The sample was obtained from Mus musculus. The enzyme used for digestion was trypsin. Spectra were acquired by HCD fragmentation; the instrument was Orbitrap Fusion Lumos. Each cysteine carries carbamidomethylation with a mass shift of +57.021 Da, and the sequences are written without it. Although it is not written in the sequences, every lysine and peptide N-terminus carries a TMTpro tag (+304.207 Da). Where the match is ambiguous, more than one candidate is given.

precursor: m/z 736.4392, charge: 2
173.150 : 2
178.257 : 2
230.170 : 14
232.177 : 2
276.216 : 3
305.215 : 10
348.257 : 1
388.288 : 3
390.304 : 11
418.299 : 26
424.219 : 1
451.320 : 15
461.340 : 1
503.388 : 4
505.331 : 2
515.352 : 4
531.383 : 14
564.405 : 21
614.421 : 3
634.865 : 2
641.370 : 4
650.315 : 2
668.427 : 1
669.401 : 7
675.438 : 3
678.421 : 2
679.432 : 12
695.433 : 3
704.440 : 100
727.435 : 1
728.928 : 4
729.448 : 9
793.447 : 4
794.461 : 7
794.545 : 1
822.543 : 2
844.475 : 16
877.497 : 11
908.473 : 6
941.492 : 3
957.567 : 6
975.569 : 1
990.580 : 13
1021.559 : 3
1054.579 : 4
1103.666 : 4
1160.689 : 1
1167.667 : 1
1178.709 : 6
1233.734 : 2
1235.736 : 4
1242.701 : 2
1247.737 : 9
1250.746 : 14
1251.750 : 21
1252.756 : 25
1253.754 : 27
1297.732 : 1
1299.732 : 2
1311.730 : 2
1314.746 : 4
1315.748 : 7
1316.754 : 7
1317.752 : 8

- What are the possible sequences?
  LLM[+15.9949]DDLK (very strong, 99%)

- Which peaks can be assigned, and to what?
  cleaved tag 305.215; a1 390.304; b1 418.299; y1 451.320; a2 503.388; b2 531.383; y2 564.405; b3-CH4SO 614.421; b3 678.421; y3 679.432; precursor-CH4SO++ 704.440; precursor-H2O++ 727.435; b4-CH4SO 729.448; b4 793.447; y4 794.461; b5-CH4SO 844.475; y5-CH4SO 877.497; b5 908.473; y5 941.492; y6-CH4SO 990.580; b6 1021.559; y6 1054.579

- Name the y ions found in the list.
  y1, y2, y3, y4, y5 and y6.

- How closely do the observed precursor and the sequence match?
  Error in ppm: +1.7 (calculated m/z 736.4379).

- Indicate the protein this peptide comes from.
  Long-chain-fatty-acid--CoA ligase 1 (Acsl1, P41216), residues 351 to 357.